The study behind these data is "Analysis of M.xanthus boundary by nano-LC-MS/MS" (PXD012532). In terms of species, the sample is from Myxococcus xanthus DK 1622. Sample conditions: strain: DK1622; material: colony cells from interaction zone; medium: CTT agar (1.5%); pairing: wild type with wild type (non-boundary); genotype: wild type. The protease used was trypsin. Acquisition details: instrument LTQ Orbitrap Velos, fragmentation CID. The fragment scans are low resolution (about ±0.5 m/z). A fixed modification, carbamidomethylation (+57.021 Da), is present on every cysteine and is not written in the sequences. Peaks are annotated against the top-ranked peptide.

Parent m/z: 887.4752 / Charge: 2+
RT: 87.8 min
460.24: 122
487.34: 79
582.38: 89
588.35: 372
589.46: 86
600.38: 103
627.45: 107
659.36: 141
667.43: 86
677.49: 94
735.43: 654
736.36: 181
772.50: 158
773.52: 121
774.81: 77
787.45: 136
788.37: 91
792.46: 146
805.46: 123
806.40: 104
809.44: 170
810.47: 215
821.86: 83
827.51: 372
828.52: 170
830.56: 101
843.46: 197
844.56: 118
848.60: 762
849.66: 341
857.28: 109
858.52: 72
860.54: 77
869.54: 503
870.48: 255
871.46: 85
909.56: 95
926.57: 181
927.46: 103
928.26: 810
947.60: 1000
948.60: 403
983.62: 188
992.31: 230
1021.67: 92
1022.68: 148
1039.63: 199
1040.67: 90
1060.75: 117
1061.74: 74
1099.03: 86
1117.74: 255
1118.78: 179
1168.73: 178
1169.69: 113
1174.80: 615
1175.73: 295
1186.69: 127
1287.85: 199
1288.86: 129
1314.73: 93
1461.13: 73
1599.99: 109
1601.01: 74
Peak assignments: 947.60 is y8, 848.60 is y7, 735.43 is y6, 1174.80 is y11, 948.60 is y8 iso1, 588.35 is y5, 827.51 is b9, 849.66 is y7 iso1, 1175.73 is y11 iso1, 1117.74 is y10, 810.47 is b9-17, 1287.85 is y12, 1039.63 is b11, 736.36 is y6 iso1, 926.57 is b10, 1118.78 is y10 iso1, 1168.73 is b12-18, 809.44 is b9-18, 828.52 is b9 iso1, 1022.68 is b11-17, 787.45 is y15(2+), 1288.86 is y12 iso1, 1186.69 is b12, 460.24 is y4, 1060.75 is y9, 1599.99 is b16, 927.46 is b10 iso1, 600.38 is b6, 830.56 is y7-18, 909.56 is b10-17, 1314.73 is b13, 1021.67 is b11-18, 1040.67 is b11 iso1, 582.38 is b6-18, 589.46 is y5 iso1, 487.34 is b5, 1601.01 is b16 iso1, 1061.74 is y9 iso1
Peptide: VTNGDLGGIVLFQEGVR
ID confidence: confident
Could also be: none in contention
Mods: none; Molecular formula: C78H128N22O25; Precursor mass error: -3.5 ppm; Matched intensity: 67%; Bonds covered: 11 of 16; Protein: Lipoprotein (MXAN_5297, Q1D1M5); Position in protein: 234-250; Taxon: Myxococcus xanthus; Measured neutral mass: 1772.936 Da; Residues whose order the peaks leave open: V1-T2, N3-D5, E14-V16